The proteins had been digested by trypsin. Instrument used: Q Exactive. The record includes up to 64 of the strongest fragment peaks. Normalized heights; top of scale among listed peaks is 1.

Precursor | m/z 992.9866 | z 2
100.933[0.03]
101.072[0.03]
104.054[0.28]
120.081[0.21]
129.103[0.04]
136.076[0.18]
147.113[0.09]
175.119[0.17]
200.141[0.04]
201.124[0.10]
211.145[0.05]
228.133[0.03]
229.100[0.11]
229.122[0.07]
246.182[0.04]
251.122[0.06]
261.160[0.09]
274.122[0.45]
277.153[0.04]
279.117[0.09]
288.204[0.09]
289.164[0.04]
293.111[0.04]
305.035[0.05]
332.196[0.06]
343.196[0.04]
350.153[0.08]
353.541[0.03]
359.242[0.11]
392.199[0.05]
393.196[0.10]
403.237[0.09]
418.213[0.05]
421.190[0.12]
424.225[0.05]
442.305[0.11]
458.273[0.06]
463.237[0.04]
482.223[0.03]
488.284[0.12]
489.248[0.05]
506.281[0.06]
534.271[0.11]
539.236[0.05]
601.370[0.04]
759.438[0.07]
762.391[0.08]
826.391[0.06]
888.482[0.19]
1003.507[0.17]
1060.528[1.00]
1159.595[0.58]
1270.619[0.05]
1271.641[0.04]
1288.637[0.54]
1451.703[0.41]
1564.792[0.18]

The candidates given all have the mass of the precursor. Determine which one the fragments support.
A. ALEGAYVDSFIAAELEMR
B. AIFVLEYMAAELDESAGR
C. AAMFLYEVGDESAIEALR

Final answer: C, AAMFLYEVGDESAIEALR.

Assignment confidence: high, 99%
Ion assignments: 104.054 [immonium M] | 120.081 [immonium F] | 136.076 [immonium Y] | 175.119 [y1+] | 251.122 [int(MF-CO)] | 261.160 [int(FL)] | 274.122 [b3+] | 277.153 [int(LY)] | 279.117 [int(MF)] | 288.204 [y2+] | 293.111 [int(YE)] | 350.153 [int(AMF)] | 359.242 [y3+] | 392.199 [int(MFL)] | 393.196 [a4+] | 421.190 [b4+] | 424.225 [int(FLY)] | 463.237 [int(AMFL)] | 488.284 [y4+] | 506.281 [a5+] | 534.271 [b5+] | 601.370 [y5+] | 759.438 [y7+] | 826.391 [b7+] | 888.482 [y8+] | 1003.507 [y9+] | 1060.528 [y10+] | 1159.595 [y11+] | 1270.619 [y12-H2O+] | 1288.637 [y12+] | 1451.703 [y13+] | 1564.792 [y14+]